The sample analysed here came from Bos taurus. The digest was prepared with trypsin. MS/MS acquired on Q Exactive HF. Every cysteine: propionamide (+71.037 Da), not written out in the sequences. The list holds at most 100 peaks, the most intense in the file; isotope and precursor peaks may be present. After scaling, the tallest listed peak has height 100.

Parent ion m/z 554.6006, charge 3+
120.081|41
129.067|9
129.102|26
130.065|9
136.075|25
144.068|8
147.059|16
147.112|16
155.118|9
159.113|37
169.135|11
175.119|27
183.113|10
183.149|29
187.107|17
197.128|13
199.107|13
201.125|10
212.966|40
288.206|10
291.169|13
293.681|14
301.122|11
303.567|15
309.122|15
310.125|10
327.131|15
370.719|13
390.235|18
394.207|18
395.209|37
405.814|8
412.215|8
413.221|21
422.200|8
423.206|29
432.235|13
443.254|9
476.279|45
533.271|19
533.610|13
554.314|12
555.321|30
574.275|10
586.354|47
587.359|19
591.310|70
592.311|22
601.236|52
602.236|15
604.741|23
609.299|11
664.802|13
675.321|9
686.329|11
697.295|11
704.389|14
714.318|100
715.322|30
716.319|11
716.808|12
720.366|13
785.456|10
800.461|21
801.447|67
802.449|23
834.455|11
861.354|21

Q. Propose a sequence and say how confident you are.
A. HENYGLM(+15.99)PLN(+0.98)STLR - 98%

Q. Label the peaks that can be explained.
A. imm(Y) 136.075; y1 175.119; y2 288.206; b5²⁺ 301.122; y4 476.279; p-CH4SO³⁺ 533.271; p-CH4SO³⁺ 13C 533.610; y5 591.310; y5 13C 592.311; b5 601.236; b5 13C 602.236; a6 686.329; b6-NH3 697.295; y6 704.389; b6 714.318; b6 13C 715.322; y7 801.447; y7 13C 802.449; b7 861.354

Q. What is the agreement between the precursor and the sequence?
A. Theory gives m/z 554.6032; the error is then -4.8 ppm.

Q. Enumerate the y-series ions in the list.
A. y1, y2, y4, y5, y6 and y7.